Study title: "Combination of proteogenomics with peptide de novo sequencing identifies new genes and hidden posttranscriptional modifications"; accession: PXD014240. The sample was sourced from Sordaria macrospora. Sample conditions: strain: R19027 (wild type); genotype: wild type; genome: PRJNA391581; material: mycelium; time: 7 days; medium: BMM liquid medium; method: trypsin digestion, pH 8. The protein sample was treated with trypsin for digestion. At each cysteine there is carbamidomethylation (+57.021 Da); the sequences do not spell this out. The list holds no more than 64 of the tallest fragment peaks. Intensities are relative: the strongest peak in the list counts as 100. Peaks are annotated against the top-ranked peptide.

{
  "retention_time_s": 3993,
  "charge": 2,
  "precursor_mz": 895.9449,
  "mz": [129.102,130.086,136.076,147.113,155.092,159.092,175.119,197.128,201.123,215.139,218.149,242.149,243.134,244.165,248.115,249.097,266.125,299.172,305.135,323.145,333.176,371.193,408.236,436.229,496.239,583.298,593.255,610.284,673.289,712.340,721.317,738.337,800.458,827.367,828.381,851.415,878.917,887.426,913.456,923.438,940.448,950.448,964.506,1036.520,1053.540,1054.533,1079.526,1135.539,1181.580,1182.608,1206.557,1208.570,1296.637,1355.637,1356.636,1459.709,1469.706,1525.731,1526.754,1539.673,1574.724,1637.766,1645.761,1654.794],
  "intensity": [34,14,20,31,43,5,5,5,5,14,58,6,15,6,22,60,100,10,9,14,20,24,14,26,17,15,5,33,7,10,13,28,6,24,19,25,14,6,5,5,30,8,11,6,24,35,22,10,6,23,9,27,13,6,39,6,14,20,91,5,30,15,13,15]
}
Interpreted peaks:
  129.102 y1-H2O
  130.086 y1-NH3
  136.076 imm(Y)
  147.113 y1
  201.123 y2-NH3
  218.149 y2
  242.149 internal LQ
  248.115 b2-H2O
  249.097 b2-NH3
  266.125 b2
  299.172 internal QGL
  305.135 b3-H2O
  323.145 b3
  333.176 y3
  408.236 a4
  436.229 b4
  496.239 y4
  583.298 b5
  593.255 y5-NH3
  610.284 y5
  712.340 b6
  721.317 y6-NH3
  738.337 y6
  827.367 b7
  851.415 y7
  887.426 precursor-NH3^2
  923.438 b8-NH3
  940.448 b8
  964.506 y8
  1036.520 b9-NH3
  1053.540 b9
  1079.526 y9
  1181.580 b10
  1208.570 y10
  1355.637 y11
  1525.731 y13
Best hit: HQGLFEDLLQNYDAK - 0.90
Mods: none
Calculated mass: 1789.8635 Da
Cleavages seen: 13 of 14
From protein: adenosine kinase (SMACR_08849, A0A8S8ZX77)
Position in protein: 154-168
Taxon: Sordaria macrospora